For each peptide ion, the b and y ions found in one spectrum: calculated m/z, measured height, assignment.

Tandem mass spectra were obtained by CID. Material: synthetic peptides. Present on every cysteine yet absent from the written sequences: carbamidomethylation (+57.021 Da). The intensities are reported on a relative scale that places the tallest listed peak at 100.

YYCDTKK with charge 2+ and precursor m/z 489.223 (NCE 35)
831.334 (6) (b6)
814.376 (17) (y6)
703.239 (6) (b5)
651.313 (100) (y5)
602.192 (10) (b4)
407.692 (14) (y6++)
376.255 (13) (y3)
327.134 (17) (b2)
326.160 (3) (y5++)
147.113 (3) (y1)

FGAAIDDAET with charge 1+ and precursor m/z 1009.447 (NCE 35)
890.389 (100) (b9)
862.379 (9) (y9)
805.357 (4) (y8)
761.346 (27) (b8)
734.320 (6) (y7)
690.309 (19) (b7)
663.283 (6) (y6)
575.282 (14) (b6)
550.199 (2) (y5)
460.255 (8) (b5)
347.171 (3) (b4)

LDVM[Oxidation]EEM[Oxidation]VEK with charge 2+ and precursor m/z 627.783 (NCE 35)
1141.475 (8) (y9)
1108.454 (20) (b9)
1026.448 (20) (y8)
979.411 (12) (b8)
927.380 (49) (y7)
880.343 (10) (b7)
780.344 (49) (y6)
733.307 (6) (b6)
651.302 (21) (y5)
604.265 (11) (b5)
571.241 (10) (y9++)
522.259 (12) (y4)
513.728 (100) (y8++)
475.222 (13) (b4)
464.194 (8) (y7++)
390.676 (2) (y6++)
375.224 (9) (y3)
328.187 (8) (b3)
326.155 (1) (y5++)
276.155 (8) (y2)
229.118 (7) (b2)

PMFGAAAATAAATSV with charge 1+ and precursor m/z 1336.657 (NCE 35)
1219.578 (44) (b14)
1132.546 (100) (b13)
1108.563 (3) (y13)
1031.498 (83) (b12)
961.495 (9) (y12)
960.461 (92) (b11)
904.473 (5) (y11)
889.424 (40) (b10)
833.436 (3) (y10)
818.387 (40) (b9)
762.399 (5) (y9)
717.339 (45) (b8)
646.302 (41) (b7)
575.265 (27) (b6)
504.228 (4) (b5)

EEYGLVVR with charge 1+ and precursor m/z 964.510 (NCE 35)
835.467 (37) (y7)
790.398 (2) (b7)
706.425 (100) (y6)
691.330 (5) (b6)
592.261 (6) (b5)
543.361 (3) (y5)
373.256 (1) (y3)

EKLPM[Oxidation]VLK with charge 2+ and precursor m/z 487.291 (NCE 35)
716.438 (50) (y6)
603.353 (100) (y5)
422.770 (12) (y7++)
371.229 (25) (b3)

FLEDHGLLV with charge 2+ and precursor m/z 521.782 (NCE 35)
925.478 (36) (b8)
895.488 (2) (y8)
812.394 (67) (b7)
782.404 (39) (y7)
699.310 (1) (b6)
653.362 (4) (y6)
642.288 (2) (b5)
538.335 (2) (y5)
505.229 (2) (b4)
463.243 (100) (b8++)
448.248 (3) (y8++)
406.701 (11) (b7++)
391.706 (4) (y7++)
390.202 (17) (b3)
344.254 (2) (y3)
261.160 (15) (b2)
231.170 (29) (y2)

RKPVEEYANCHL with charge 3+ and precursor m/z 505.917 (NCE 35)
906.377 (5) (y7)
777.335 (14) (y6)
739.410 (6) (b6)
692.825 (9) (b11++)
680.322 (1) (y11++)
624.296 (14) (b10++)
616.274 (6) (y10++)
614.271 (24) (y5)
610.367 (9) (b5)
567.748 (2) (y9++)
544.280 (9) (b9++)
543.234 (13) (y4)
487.259 (100) (b8++)
481.325 (14) (b4)
453.692 (45) (y7++)
451.740 (14) (b7++)
429.191 (11) (y3)
389.171 (4) (y6++)
370.208 (9) (b6++)
307.639 (2) (y5++)
305.687 (3) (b5++)
285.203 (2) (b2)
269.161 (5) (y2)
241.166 (2) (b4++)

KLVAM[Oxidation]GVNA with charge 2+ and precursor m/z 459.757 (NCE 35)
829.460 (11) (b8)
715.417 (100) (b7)
677.329 (9) (y7)
616.349 (4) (b6)
578.260 (39) (y6)
559.327 (31) (b5)
507.223 (14) (y5)
415.234 (76) (b8++)
412.292 (23) (b4)
360.188 (17) (y4)
358.212 (21) (b7++)
341.255 (43) (b3)
242.186 (6) (b2)
204.098 (44) (y2)